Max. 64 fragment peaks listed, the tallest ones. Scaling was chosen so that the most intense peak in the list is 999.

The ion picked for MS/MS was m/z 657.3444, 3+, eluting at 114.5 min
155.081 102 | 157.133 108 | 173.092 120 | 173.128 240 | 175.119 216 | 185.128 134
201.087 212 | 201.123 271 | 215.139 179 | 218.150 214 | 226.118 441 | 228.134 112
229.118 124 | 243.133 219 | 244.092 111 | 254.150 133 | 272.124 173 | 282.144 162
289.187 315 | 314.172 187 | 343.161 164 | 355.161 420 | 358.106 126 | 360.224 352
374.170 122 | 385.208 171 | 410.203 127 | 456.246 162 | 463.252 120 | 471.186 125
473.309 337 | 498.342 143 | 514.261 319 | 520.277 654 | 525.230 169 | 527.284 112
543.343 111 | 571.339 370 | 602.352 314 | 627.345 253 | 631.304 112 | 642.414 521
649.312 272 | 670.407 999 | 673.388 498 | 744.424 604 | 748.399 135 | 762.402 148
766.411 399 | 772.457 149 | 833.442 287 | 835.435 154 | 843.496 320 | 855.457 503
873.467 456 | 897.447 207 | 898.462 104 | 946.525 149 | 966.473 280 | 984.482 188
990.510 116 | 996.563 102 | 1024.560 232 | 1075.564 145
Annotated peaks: [(218.150, "y2 +AK"), (289.187, "y3 +A"), (360.224, "y4 +A"), (473.309, "y5 +L"), (602.352, "y6 +E"), (673.388, "y7 +A"), (744.424, "y8 +A"), (873.467, "y9 +E"), (282.144, "b3 +[-17.0265]-QAV"), (410.203, "b4 +Q"), (525.230, "b5 +D"), (766.411, "b7 +KL"), (897.447, "b8 +M"), (984.482, "b9 +S"), (201.123, "y2-NH3"), (855.457, "y9-H2O"), (748.399, "b7-H2O"), (966.473, "b9-H2O"), (155.081, "a2"), (254.150, "a3"), (272.124, "EAA internal"), (314.172, "LEA internal"), (343.161, "VQD internal"), (385.208, "LEAA internal")]
Top hit: [-17.0265]-QAVQDKLMSLEAAELAAAK (0.99)
Elemental formula: C85H144N22O29S; Calculated monoisotopic mass: 1969.0190 Da; Precursor error: -3.9 ppm; Cleavages seen: 14 of 18; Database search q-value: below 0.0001; Measured neutral mass: 1969.011 Da; Residues the ladder does not order: Q1-V3, K6-L7, A18-K19

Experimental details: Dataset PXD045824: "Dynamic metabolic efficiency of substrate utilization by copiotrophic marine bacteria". Organisms in this study: Alteromonas macleodii and Ruegeria pomeroyi DSS-3. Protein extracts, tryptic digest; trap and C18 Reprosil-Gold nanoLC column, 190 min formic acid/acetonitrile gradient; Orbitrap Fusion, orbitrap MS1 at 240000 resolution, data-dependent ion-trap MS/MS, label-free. Sample conditions: strain: DSS-3; material: cells; medium: glucose + acetate. Enzymatic digestion was performed using trypsin. The mass spectrometer used for acquisition was Orbitrap Fusion.